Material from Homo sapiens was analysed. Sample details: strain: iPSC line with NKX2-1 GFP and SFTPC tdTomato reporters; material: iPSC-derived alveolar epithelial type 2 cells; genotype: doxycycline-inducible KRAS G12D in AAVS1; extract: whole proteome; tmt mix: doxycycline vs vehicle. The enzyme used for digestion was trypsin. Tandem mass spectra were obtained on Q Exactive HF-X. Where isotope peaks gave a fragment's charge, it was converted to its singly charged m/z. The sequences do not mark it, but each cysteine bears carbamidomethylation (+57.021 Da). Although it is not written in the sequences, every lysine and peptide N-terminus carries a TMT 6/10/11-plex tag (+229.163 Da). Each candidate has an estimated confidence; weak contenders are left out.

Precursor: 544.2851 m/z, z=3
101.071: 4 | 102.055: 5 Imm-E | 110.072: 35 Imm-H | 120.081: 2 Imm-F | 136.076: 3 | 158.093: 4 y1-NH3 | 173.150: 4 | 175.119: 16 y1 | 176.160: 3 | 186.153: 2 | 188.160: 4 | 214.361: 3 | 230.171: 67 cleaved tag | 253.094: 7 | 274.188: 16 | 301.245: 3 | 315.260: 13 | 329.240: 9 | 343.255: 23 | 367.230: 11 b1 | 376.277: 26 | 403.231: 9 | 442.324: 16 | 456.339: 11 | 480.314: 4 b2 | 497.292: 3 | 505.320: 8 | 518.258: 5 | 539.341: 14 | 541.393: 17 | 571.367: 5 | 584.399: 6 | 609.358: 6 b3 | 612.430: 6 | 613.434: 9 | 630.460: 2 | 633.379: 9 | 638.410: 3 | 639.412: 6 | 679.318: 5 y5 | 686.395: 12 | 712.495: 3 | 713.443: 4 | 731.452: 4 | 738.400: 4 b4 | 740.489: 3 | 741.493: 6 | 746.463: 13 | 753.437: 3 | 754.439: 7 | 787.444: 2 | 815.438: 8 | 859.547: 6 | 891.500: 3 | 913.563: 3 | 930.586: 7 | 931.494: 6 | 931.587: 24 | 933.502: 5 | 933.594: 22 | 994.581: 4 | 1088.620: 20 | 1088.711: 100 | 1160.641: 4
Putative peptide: HLEETINNFER
Confidence: 0.90
Calculated monoisotopic mass: 1629.8314 Da
Precursor error: +1.3 ppm
Explained intensity: 23%
Bond coverage: 6 of 10
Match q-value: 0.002
Species: Homo sapiens
Measured neutral mass: 1629.833 Da